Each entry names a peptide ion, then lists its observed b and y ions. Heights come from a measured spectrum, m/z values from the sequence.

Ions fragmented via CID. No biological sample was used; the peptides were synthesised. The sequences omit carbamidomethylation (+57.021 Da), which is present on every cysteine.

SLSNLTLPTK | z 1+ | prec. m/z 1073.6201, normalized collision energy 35
[345.2133,975] (y3)
[402.1983,63] (b4)
[458.2973,821] (y4)
[515.2824,390] (b5)
[559.3450,745] (y5)
[616.3301,256] (b6)
[672.4291,261] (y6)
[729.4141,999] (b7)
[786.4720,242] (y7)
[826.4669,69] (b8)
[873.5040,591] (y8)
[927.5146,105] (b9)
[986.5881,24] (y9)

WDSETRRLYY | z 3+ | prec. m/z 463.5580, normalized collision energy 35
[182.0812,53] (y1)
[302.1135,21] (b2)
[345.1445,9] (y2)
[385.7190,4] (y5++)
[388.1721,10] (b6++)
[389.1456,5] (b3)
[436.2429,324] (y6++)
[458.2286,999] (y3)
[466.2227,1] (b7++)
[518.1882,16] (b4)
[522.7647,1] (b8++)
[544.2802,265] (y8++)
[601.7936,290] (y9++)
[604.2964,22] (b9++)
[614.3297,1] (y4)
[619.2358,1] (b5)
[770.4308,1] (y5)
[775.3369,1] (b6)

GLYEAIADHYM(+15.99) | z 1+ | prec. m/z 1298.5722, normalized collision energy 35
[463.2187,5] (b4)
[466.1755,170] (y3)
[534.2559,36] (b5)
[581.2025,103] (y4)
[647.3399,46] (b6)
[652.2396,169] (y5)
[718.3770,43] (b7)
[765.3236,64] (y6)
[833.4039,57] (b8)
[836.3607,102] (y7)
[965.4033,32] (y8)
[970.4629,639] (b9)
[1128.4667,51] (y9)
[1133.5262,999] (b10)
[1241.5507,1] (y10)

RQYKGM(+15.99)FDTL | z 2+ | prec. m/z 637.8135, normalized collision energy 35
[233.1496,43] (y2)
[285.1670,56] (b2)
[317.1770,1] (b5++)
[348.1765,10] (y3)
[390.6947,26] (b6++)
[414.2020,9] (y7++)
[448.2303,165] (b3)
[464.2289,122] (b7++)
[495.2449,31] (y4)
[521.7424,999] (b8++)
[572.2662,246] (b9++)
[576.3253,321] (b4)
[633.3467,3] (b5)
[642.2803,1] (y5)
[699.3018,36] (y6)
[780.3821,122] (b6)
[827.3968,38] (y7)
[927.4506,34] (b7)
[990.4601,22] (y8)
[1042.4774,65] (b8)
[1118.5187,10] (y9)
[1143.5251,3] (b9)

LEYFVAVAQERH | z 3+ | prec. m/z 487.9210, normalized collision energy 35
[156.0768,18] (y1)
[221.1139,1] (y3++)
[243.1339,180] (b2)
[285.1432,6] (y4++)
[312.1779,11] (y2)
[320.6617,13] (y5++)
[370.1959,13] (y6++)
[405.7145,57] (y7++)
[406.1973,57] (b3)
[441.2205,16] (y3)
[455.2487,77] (y8++)
[528.7829,100] (y9++)
[553.2657,10] (b4)
[569.2791,22] (y4)
[610.3146,999] (y10++)
[640.3162,29] (y5)
[652.3341,18] (b5)
[653.8431,17] (b11++)
[674.8359,137] (y11++)
[723.3712,9] (b6)
[739.3846,10] (y6)
[810.4217,14] (y7)
[822.4396,8] (b7)
[893.4767,1] (b8)
[909.4901,7] (y8)
[1021.5353,1] (b9)
[1056.5585,1] (y9)
[1150.5779,1] (b10)

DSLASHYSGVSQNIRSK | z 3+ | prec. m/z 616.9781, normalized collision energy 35
[203.0663,23] (b2)
[234.1448,9] (y2)
[252.1686,1] (y4++)
[306.1428,1] (b6++)
[316.1503,82] (b3)
[373.2194,21] (y6++)
[387.1874,46] (b4)
[390.2459,66] (y3)
[416.7354,120] (y7++)
[431.1905,4] (b8++)
[459.7012,34] (b9++)
[466.2696,11] (y8++)
[474.2195,20] (b5)
[494.7803,21] (y9++)
[503.3300,42] (y4)
[509.2354,16] (b10++)
[538.2964,63] (y10++)
[552.7515,15] (b11++)
[611.2784,296] (b6)
[616.7808,1] (b12++)
[617.3729,1] (y5)
[619.8280,8] (y11++)
[673.8022,17] (b13++)
[688.3575,372] (y12++)
[731.8735,862] (y13++)
[745.4315,50] (y6)
[767.3920,999] (y14++)
[774.3417,21] (b7)
[808.3948,35] (b15++)
[823.9341,227] (y15++)
[832.4636,138] (y7)
[851.9108,29] (b16++)
[861.3737,35] (b8)
[918.3952,57] (b9)
[931.5320,7] (y8)
[988.5534,15] (y9)
[1017.4636,80] (b10)
[1075.5854,20] (y10)
[1104.4956,11] (b11)
[1232.5542,1] (b12)
[1238.6488,23] (y11)
[1346.5972,4] (b13)
[1459.6812,2] (b14)

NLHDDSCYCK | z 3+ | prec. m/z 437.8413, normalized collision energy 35
[147.1128,41] (y1)
[183.1002,21] (b3++)
[228.1343,10] (b2)
[235.6070,62] (y3++)
[240.6137,21] (b4++)
[298.1272,69] (b5++)
[307.1435,126] (y2)
[315.6223,227] (y4++)
[341.6432,318] (b6++)
[359.1384,154] (y5++)
[365.1932,37] (b3)
[416.6518,81] (y6++)
[421.6585,239] (b7++)
[470.2068,999] (y3)
[474.1653,20] (y7++)
[480.2201,35] (b4)
[503.1902,39] (b8++)
[542.6948,83] (y8++)
[583.2055,46] (b9++)
[595.2471,161] (b5)
[599.2368,132] (y9++)
[630.2374,274] (y4)
[682.2791,129] (b6)
[717.2695,31] (y5)
[832.2964,4] (y6)
[842.3098,22] (b7)
[947.3234,1] (y7)
[1005.3730,2] (b8)

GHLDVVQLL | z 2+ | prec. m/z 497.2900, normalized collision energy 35
[245.1860,359] (y2)
[261.6372,2] (b5++)
[308.1717,7] (b3)
[431.7427,489] (b8++)
[472.3130,61] (y4)
[522.2671,132] (b5)
[571.3813,7] (y5)
[621.3355,334] (b6)
[686.4083,4] (y6)
[749.3940,999] (b7)
[799.4924,4] (y7)
[862.4781,338] (b8)
[936.5513,1] (y8)